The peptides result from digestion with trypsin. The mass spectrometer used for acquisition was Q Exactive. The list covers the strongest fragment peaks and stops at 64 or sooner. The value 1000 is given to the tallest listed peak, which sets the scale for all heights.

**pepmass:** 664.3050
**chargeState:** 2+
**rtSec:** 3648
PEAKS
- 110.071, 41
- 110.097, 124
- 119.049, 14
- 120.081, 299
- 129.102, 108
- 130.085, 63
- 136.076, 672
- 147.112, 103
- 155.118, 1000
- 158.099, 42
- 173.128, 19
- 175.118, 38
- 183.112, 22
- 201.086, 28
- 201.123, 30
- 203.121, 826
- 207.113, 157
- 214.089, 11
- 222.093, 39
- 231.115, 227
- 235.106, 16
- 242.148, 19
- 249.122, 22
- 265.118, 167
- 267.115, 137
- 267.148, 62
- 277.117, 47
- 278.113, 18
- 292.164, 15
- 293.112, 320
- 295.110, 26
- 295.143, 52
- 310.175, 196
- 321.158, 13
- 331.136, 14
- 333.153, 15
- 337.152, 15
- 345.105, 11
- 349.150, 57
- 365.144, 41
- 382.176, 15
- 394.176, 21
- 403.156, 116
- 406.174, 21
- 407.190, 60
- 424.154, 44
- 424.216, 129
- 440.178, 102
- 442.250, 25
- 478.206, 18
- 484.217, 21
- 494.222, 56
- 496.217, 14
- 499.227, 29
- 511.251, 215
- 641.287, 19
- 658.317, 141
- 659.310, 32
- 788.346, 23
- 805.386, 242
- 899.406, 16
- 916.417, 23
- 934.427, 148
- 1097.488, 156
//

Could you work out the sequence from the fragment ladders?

Neutral precursor mass: 1326.595 Da, from m/z 664.3050 at charge 2+.

Series: y; read from: C-terminus; start: water plus a proton (19.018):
y1 147.112: +128.094 = K
y2 310.175: +163.063 = Y
y3 424.216: +114.041 = N
y4 511.251: +87.035 = S
y5 658.317: +147.066 = F
y6 805.386: +147.069 = F
y7 934.427: +129.041 = E
y8 1097.488: +163.061 = Y
Step from the last y ion to MH+: 230.11 = a gap that may be M + V (this step gives no order)

Start at 1.007 (a proton) and follow the b series from the N-terminus:
b2 231.115: +230.108 = a gap that may be E + T, or M + V (this step gives no order)
b3 394.176: +163.061 = Y

Reading, N- to C-terminus: (230.108 Da)YEFFSNYK (unresolved stretches are given as masses).

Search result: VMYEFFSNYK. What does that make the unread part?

230.108: VM, 230.109 by calculation
The whole peptide comes to 1326.595 Da, against 1326.595 measured.

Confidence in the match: firm
Identified fragments:
mz,ion
203.12,a2
136.08,imm Y
293.11,int. YE
120.08,imm F
805.39,y6
231.12,b2
511.25,y4
310.18,y2
265.12,int. YE-CO
207.11,int. FS-CO
1097.49,y8
934.43,y7
658.32,y5
267.12,int. MY-CO
424.22,y3
129.10,y1-H2O
147.11,y1
440.18,int. YEF
130.09,y1-NH3
267.15,int. FF-CO
407.19,y3-NH3
349.15,int. FSN
494.22,y4-NH3
295.14,int. FF
277.12,int. EF
424.15,int. MYE
365.14,int. SNY
295.11,int. MY
916.42,y7-H2O
249.12,int. EF-CO
394.18,b3
641.29,y5-NH3
278.11,int. NY
235.11,int. FS
292.16,y2-H2O
382.18,int. FFS
331.14,int. FSN-H2O
496.22,int. FFSN